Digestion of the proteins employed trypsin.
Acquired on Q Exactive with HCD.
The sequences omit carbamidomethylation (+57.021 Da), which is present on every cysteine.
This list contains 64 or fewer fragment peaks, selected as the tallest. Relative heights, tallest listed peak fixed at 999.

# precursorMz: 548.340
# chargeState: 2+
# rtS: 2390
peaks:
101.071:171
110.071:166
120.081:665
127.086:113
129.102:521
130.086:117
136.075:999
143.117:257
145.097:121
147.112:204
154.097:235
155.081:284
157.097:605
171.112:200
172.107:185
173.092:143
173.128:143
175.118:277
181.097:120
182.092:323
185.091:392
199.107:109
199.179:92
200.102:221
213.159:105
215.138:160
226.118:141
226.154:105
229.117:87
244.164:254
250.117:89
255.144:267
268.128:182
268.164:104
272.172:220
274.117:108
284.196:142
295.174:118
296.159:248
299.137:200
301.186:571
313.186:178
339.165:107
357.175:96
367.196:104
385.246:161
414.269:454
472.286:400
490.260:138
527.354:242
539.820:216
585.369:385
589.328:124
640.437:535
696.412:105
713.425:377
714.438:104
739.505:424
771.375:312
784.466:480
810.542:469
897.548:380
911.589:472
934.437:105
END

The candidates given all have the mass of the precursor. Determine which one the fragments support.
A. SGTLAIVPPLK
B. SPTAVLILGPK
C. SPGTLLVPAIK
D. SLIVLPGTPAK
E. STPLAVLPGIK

Best fit: B

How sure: confident
Matched peaks:
  147.11 y1+
  244.16 y2+
  301.19 y3+
  414.27 y4+
  527.35 y5+
  640.44 y6+
  739.51 y7+
  810.54 y8+
  911.59 y9+
  185.09 b2+
  357.18 b4+
  129.10 y1-H2O+
  130.09 y1-NH3+
  226.15 y2-H2O+
  268.13 b3-H2O+
  339.17 b4-H2O+
  157.10 a2+
  268.16 internal-LGP
  284.20 internal-AVL
  385.25 internal-TAVL